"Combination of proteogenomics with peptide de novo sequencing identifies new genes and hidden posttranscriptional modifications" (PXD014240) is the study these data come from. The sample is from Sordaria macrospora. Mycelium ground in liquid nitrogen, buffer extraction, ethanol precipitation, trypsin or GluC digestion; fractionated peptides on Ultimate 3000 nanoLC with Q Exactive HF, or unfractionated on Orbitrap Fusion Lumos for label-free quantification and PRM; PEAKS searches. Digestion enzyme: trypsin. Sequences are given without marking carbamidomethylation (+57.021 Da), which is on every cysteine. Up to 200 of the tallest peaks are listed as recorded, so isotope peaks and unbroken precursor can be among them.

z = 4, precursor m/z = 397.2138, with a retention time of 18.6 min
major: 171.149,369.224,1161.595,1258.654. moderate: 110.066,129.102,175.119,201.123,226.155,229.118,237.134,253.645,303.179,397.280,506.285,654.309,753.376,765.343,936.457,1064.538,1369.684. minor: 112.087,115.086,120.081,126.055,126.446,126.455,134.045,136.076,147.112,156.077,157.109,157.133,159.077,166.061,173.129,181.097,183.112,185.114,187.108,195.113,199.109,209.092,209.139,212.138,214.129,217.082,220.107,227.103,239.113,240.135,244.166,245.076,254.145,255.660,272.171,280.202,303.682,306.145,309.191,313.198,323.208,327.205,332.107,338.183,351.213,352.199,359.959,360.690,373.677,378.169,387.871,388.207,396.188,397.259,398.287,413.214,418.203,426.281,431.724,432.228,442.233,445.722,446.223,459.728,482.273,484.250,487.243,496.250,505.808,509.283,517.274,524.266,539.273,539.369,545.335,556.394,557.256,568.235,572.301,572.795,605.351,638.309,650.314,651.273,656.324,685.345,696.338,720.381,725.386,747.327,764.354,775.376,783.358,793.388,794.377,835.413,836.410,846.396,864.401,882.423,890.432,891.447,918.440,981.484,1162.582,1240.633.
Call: VVEPPKTDDVHPPR, near certain
Formula: C70H112N20O22; Calculated mass: 1584.8260 Da; Explained intensity: 74%; Cleavages seen: 11 of 13; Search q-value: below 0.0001; Measured neutral mass: 1584.826 Da; Residues the ladder does not order: V1-E3
Peaks accounted for: y1 at 175.12; y2 at 272.17; y3 at 369.22; y3^2 at 185.11; y4 at 506.29; y4^2 at 253.65; y5 at 605.35; y5^2 at 303.18; y6 at 720.38; y6^2 at 360.69; y7 at 835.41; y7^2 at 418.20; y8 at 936.46; y9 at 1064.54; y10 at 1161.60; y10^3 at 387.87; y11 at 1258.65; b9 at 981.48; y1-H2O at 157.11; y3-H2O at 351.21; y3-NH3 at 352.20; y8-H2O at 918.44; y8-H2O^2 at 459.73; y9-NH3^2 at 524.27; y10-H2O^2 at 572.30; y10-NH3^2 at 572.80; y11-H2O at 1240.63; y12-H2O at 1369.68; y12-H2O^2 at 685.35; a2 at 171.15; internal-PP at 195.11; internal-EP-CO at 199.11; internal-VE-CO at 201.12; internal-EP-H2O at 209.09; internal-VH-CO at 209.14; internal-TD at 217.08; internal-PK at 226.16; internal-EP at 227.10; internal-VE at 229.12; internal-VH at 237.13; internal-PKT-H2O at 309.19; internal-PPK at 323.21; internal-PKT at 327.21; internal-TDD at 332.11; internal-PKTD at 442.23; internal-PKTDD at 557.26; internal-PPKTDD at 654.31; internal-PKTDDV at 656.32; immonium R-NH3 at 112.09; y4^2 13C at 254.15; y5^2 13C at 303.68; y10^3 13C at 388.21; y7 13C at 836.41